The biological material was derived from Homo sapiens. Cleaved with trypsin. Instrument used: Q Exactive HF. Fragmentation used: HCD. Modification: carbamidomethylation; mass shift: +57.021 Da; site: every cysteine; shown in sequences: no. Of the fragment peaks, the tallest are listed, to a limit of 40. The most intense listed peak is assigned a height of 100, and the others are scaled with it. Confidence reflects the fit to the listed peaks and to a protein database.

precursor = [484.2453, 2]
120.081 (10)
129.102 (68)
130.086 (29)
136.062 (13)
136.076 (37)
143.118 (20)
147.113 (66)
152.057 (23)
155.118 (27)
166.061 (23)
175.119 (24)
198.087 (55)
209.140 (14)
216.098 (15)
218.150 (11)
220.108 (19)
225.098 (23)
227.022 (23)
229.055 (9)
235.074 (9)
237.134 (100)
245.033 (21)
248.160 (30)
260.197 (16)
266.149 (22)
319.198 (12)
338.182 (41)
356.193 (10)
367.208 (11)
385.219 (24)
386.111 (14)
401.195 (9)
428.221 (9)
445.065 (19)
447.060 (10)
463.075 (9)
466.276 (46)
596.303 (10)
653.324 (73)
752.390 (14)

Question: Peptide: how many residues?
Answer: The peptide has 11 residues.

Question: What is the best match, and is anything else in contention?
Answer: GSAVGGGYTAK
Est. probability: 99%

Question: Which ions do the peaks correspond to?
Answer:
mz,ion
129.10,y(1)-H2O
130.09,y(1)-NH3
136.08,imm. Y
147.11,y(1)
198.09,b(3)-H2O
216.10,b(3)
218.15,y(2)
319.20,y(3)
596.30,y(6)
653.32,y(7)
752.39,y(8)